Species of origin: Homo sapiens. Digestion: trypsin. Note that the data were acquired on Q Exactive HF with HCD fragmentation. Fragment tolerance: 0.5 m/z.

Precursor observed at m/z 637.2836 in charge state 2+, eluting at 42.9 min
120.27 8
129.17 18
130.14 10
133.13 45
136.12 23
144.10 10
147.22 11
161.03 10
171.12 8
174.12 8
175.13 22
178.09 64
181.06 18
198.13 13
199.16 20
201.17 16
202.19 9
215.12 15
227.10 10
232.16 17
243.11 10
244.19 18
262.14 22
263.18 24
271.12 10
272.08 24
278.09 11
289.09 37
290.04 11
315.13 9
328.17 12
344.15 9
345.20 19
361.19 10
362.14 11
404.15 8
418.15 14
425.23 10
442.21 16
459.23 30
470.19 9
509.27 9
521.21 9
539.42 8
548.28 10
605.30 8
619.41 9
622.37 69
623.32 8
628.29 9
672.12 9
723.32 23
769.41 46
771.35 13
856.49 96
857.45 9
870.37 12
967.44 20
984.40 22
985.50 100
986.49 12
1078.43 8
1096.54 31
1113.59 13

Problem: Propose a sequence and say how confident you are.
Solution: {"C[Carbamidomethyl]QESFYNLGR": "99%"}

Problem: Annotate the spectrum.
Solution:
m/z 133.13: a1
m/z 136.12: Imm-Y
m/z 175.13: y1
m/z 215.12: y2-NH3
m/z 232.16: y2
m/z 271.12: b2-H2O
m/z 272.08: b2-NH3
m/z 289.09: b2
m/z 328.17: y3-NH3
m/z 345.20: y3
m/z 418.15: b3
m/z 442.21: y4-NH3
m/z 459.23: y4
m/z 605.30: y5-NH3
m/z 622.37: y5
m/z 623.32: y5 isotope
m/z 628.29: prec-H2O++
m/z 769.41: y6
m/z 856.49: y7
m/z 857.45: y7 isotope
m/z 967.44: y8-H2O
m/z 985.50: y8
m/z 986.49: y8 isotope
m/z 1096.54: y9-NH3
m/z 1113.59: y9

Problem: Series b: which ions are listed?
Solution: b2 and b3.

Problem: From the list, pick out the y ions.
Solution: y1, y2, y3, y4, y5, y6, y7, y8 and y9.